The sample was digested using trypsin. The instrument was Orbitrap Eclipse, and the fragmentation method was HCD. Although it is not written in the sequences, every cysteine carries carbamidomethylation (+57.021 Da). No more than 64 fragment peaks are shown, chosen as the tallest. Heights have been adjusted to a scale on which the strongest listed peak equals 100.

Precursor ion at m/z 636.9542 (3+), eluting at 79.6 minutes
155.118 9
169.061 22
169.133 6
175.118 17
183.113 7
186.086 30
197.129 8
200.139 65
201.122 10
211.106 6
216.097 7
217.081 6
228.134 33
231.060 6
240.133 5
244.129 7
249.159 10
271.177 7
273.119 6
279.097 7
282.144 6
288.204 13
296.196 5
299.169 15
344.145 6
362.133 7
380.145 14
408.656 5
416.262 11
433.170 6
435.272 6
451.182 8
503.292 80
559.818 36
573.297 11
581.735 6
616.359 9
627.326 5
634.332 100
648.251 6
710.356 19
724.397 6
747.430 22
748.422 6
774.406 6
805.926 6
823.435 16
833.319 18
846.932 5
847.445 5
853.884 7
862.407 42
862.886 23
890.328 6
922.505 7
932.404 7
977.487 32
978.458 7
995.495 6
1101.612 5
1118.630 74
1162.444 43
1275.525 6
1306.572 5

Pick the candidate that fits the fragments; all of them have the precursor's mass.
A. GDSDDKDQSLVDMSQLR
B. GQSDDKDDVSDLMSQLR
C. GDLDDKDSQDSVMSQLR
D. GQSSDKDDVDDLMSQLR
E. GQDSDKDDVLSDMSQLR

The answer is D.

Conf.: 0.99
Ion assignments: 634.332 y(5); 503.292 y(4); 1162.444 b(11); 862.407 y(15)^2; 977.487 y(8); 186.086 b(2); 747.430 y(6); 169.061 b(2)-17; 833.319 b(8); 175.118 y(1); 288.204 y(2); 416.262 y(3); 271.177 y(2)-17; 932.404 b(9); 216.097 int QS; 244.129 int DK; 853.884 y(15)-17^2; 581.735 b(11)^2; 231.060 int DD; 1275.525 b(12); 344.145 int DDL; 273.119 b(3); 408.656 b(8)-17^2; 1306.572 y(11)
Probable co-eluting peptide: NLAYDTLPVVIHGNGPTK (3+, m/z 637.01): 228.134 b(2); 299.169 b(3); 573.297 y(6); 710.356 y(7); 823.435 y(8); 922.505 y(9); 1118.630 y(11)